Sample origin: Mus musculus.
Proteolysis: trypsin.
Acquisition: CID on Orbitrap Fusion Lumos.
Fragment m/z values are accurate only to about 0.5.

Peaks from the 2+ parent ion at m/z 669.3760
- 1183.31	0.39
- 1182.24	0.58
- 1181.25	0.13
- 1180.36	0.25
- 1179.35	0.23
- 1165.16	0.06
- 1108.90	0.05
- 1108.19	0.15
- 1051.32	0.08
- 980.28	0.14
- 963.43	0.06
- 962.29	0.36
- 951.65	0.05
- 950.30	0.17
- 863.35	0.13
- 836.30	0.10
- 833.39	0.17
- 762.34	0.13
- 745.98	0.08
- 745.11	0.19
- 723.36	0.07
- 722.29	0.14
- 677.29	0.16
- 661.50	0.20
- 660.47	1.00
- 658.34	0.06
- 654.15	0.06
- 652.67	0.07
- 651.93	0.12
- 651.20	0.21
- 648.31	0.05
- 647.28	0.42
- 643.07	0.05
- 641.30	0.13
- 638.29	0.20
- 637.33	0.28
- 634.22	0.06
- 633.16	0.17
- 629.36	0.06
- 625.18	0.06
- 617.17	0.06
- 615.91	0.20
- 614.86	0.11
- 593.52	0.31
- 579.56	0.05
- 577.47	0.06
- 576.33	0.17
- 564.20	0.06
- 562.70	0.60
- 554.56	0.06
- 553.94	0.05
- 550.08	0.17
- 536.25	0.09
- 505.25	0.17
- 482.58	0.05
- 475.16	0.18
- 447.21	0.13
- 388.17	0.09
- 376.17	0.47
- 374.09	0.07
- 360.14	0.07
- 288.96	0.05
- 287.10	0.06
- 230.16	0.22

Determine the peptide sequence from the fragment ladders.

At charge 2+, a precursor m/z of 669.3760 gives a neutral mass of 1336.737 Da.

Stepping through the y ions from the C-terminus, beginning from water plus a proton (19.018):
y1 376.17: +357.15 = K(+229.16)
y2 505.25: +129.08 = E
y3 576.33: +71.08 = A
y4 677.29: +100.96 = T
y5 863.35: +186.06 = W
y6 950.30: +86.95 = S
y7 1051.32: +101.02 = T
Step from the final y ion to the whole peptide (MH+): 286.42 = G with the terminal +229.16

b ions in order from the N-terminus, measured from a proton (1.007):
b1 287.10: +286.09 = G with the terminal +229.16
b2 388.17: +101.07 = T
b3 475.16: +86.99 = S
b5 762.34: +287.18 = perhaps M + R, or T + W (order unknown)
b6 833.39: +71.05 = A
b7 962.29: +128.90 = E
Remaining mass between the last b ion and MH+ - H2O: 357.44 = K(+229.16)

The matching peptide is (+229.16)-GTSWTAEK(+229.16); 1336.739 Da is its calculated mass.

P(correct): 99%
Fragment annotation:
  376.17 y1 +K(+229.16)
  505.25 y2 +E
  576.33 y3 +A
  677.29 y4 +T
  863.35 y5 +W
  950.30 y6 +S
  1051.32 y7 +T
  287.10 b1 +(+229.16)-G
  388.17 b2 +T
  475.16 b3 +S
  762.34 b5 +WT
  833.39 b6 +A
  962.29 b7 +E
  360.14 a2
  447.21 a3
  660.47 precursor-H2O(2+)
  577.47 y3 13C
  963.43 b7 13C